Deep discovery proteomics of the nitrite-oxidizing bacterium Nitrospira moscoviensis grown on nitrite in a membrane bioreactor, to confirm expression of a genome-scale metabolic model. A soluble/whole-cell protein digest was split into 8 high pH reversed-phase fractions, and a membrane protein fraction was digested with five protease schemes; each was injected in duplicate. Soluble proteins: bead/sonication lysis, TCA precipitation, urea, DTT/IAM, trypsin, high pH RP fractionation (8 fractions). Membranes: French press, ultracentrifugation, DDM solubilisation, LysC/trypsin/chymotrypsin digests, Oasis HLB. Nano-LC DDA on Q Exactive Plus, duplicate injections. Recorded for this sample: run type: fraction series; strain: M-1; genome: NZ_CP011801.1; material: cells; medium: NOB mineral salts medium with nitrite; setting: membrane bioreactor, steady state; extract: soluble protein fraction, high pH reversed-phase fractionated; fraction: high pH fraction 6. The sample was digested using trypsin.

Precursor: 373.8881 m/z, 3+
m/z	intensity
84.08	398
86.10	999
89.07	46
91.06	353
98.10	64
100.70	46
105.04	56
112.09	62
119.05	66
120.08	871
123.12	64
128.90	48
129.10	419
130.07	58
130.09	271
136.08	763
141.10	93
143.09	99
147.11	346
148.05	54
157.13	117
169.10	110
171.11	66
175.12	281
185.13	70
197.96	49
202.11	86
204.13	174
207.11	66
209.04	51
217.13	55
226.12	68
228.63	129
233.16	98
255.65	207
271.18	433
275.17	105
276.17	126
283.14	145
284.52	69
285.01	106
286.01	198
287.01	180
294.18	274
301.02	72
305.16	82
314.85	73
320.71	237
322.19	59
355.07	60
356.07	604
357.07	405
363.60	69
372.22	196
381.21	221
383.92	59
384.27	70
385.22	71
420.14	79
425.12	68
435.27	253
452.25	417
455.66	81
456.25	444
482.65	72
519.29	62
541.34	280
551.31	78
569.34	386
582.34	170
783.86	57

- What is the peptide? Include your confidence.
  ALRDLVASFK (prob. 99%)

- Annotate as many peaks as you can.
  imm. K-NH3 84.08, imm. L/I 86.10, imm. R-NH3 112.09, imm. F 120.08, y1-H2O 129.10, y1-NH3 130.09, y1 147.11, a2 157.13, b2 185.13, b4 2+ 228.63, y2 294.18, y3 381.21, int. LRD 385.22, y4 452.25, b4 456.25, a5 541.34, y5 551.31, b5 569.34

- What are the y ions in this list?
  y1, y2, y3, y4 and y5.

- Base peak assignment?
  That peak, m/z 86.10, is imm. L/I: the immonium ion of leucine or isoleucine.

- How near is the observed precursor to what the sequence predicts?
  The error is -2.1 ppm relative to the theoretical m/z of 373.8889.

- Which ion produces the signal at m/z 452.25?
  m/z: 452.25 | Ion: y4 | Description: the last 4 residues (ASFK), charge 1+